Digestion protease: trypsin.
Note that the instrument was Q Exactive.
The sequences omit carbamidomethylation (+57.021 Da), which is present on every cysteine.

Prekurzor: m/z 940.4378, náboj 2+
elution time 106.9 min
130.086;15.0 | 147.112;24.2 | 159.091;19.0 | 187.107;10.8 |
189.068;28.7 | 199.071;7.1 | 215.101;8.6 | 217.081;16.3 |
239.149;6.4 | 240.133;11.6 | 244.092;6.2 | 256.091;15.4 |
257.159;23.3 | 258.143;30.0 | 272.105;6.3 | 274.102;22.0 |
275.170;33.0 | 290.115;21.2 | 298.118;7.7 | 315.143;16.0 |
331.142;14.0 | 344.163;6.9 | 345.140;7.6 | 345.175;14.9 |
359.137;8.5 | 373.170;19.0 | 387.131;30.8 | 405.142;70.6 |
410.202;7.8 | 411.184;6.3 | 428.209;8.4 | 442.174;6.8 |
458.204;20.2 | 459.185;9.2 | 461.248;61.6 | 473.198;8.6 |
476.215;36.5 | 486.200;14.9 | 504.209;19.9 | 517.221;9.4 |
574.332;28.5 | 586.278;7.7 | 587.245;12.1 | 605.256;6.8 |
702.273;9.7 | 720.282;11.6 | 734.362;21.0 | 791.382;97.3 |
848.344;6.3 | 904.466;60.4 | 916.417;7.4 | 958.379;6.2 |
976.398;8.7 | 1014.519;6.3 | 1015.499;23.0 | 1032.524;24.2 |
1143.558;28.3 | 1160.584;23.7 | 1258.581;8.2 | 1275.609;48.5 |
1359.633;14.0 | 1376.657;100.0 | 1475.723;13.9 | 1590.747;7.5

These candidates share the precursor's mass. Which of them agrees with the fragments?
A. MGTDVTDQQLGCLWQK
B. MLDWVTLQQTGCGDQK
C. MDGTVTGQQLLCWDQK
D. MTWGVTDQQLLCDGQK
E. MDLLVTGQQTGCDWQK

Candidate A. b and y ions with a match: 21 for A, 2 for B, 8 for C, 2 for D and 3 for E.

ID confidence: confident
Peak identities:
- 130.086: y1-NH3
- 147.112: y1
- 159.091: immonium W
- 187.107: internal DV-CO
- 189.068: b2
- 199.071: internal TD-H2O
- 215.101: internal DV
- 217.081: internal TD
- 244.092: internal DQ
- 256.091: internal GTD-H2O
- 257.159: y2-H2O
- 258.143: y2-NH3
- 272.105: b3-H2O
- 274.102: internal GTD
- 275.170: y2
- 290.115: b3
- 315.143: internal WQ
- 331.142: internal LGC
- 345.140: internal TDQ
- 373.170: internal GTDV
- 387.131: b4-H2O
- 405.142: b4
- 461.248: y3
- 473.198: internal TDQQ
- 476.215: a5
- 486.200: b5-H2O
- 504.209: b5
- 517.221: internal GCLW
- 574.332: y4
- 587.245: b6-H2O
- 605.256: b6
- 702.273: b7-H2O
- 720.282: b7
- 734.362: y5
- 791.382: y6
- 848.344: b8
- 904.466: y7
- 958.379: b9-H2O
- 976.398: b9
- 1015.499: y8-NH3
- 1032.524: y8
- 1143.558: y9-NH3
- 1160.584: y9
- 1258.581: y10-NH3
- 1275.609: y10
- 1359.633: y11-NH3
- 1376.657: y11
- 1475.723: y12
- 1590.747: y13